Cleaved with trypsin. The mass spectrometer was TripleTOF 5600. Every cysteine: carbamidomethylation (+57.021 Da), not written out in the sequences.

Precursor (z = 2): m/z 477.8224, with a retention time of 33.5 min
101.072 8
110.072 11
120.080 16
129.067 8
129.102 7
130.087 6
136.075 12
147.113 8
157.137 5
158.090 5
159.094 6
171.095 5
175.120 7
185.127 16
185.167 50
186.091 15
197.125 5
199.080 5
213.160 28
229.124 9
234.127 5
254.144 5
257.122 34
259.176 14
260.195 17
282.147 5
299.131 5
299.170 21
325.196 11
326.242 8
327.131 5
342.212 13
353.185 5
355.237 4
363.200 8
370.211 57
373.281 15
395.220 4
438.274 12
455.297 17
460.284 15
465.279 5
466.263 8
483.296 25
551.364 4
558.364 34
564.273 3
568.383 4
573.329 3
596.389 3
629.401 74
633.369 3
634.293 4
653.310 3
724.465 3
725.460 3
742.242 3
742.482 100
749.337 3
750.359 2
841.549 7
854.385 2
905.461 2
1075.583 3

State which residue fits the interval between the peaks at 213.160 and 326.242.
The match is leucine or isoleucine (L/I): gap 113.082, residue mass 113.084.

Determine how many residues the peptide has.
Peptide length = 9 residues.

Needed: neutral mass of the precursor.
Evaluating 2 × (m/z − 1.00728) gives 953.630 Da.

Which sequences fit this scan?
LVIAGQLLK
How sure: confident
Alternative assignments: none

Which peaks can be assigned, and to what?
742.482: y7+
629.401: y6+
370.211: int. IAGQ
185.167: a2+
558.364: y5+
213.160: b2+
299.170: int. GQL
260.195: y2+
185.127: int. IA
373.281: y3+
147.113: y1+
101.072: imm Q
129.067: int. AG
326.242: b3+
129.102: y1-H2O+
841.549: y8+
130.087: y1-NH3+
355.237: int. QLL
725.460: y7-NH3+